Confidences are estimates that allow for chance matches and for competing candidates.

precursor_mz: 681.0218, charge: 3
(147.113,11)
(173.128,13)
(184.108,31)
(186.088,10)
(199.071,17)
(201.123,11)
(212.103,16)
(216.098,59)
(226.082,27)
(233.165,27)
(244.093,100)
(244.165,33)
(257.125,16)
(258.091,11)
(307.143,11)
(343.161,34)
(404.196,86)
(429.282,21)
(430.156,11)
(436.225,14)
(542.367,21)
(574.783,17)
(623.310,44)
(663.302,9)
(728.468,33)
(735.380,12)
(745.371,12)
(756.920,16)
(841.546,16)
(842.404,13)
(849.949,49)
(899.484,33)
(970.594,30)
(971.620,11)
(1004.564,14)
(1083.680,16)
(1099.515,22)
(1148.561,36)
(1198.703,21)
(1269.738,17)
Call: NEVGEDQADIEISVLGKPK, 0.99
Elemental formula: C87H145N23O33
Calculated mass: 2040.0375 Da
Explained intensity: 57%
Bond coverage: 13 of 18
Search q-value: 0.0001
Source protein: non-specific serine/threonine protein kinase (PSYICH_LOCUS4557, A0A9P0CR31)
Position in protein: 3537-3555
Explained peaks: y1 = 147.113 | y2 = 244.165 | y4 = 429.282 | y5 = 542.367 | y7 = 728.468 | y8 = 841.546 | y9 = 970.594 | y10 = 1083.680 | y11 = 1198.703 | y12 = 1269.738 | y14 2+ = 756.920 | y16 2+ = 849.949 | y17 2+ = 899.484 | b2 = 244.093 | b3 = 343.161 | b2-H2O = 226.082 | a2 = 216.098 | int(IS-CO) = 173.128 | int(IS) = 201.123 | int(GEDQ) = 430.156

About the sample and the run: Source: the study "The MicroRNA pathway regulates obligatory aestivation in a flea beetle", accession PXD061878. The specimen is from Psylliodes chrysocephalus. The study asks whether the microRNA pathway regulates obligatory summer dormancy (aestivation) in the cabbage stem flea beetle. Female adults fed dsRNA against Dicer-1 and Drosha, or control dsRNA against GFP, were sampled before aestivation (5 days) and during aestivation (15 days), with controls also at 30 days. Whole-body proteomes were compared by label-free quantification. Sample conditions: material: whole body, adult females (pool of 4). Peptides were generated by digestion with trypsin. Measured on Q Exactive (HCD).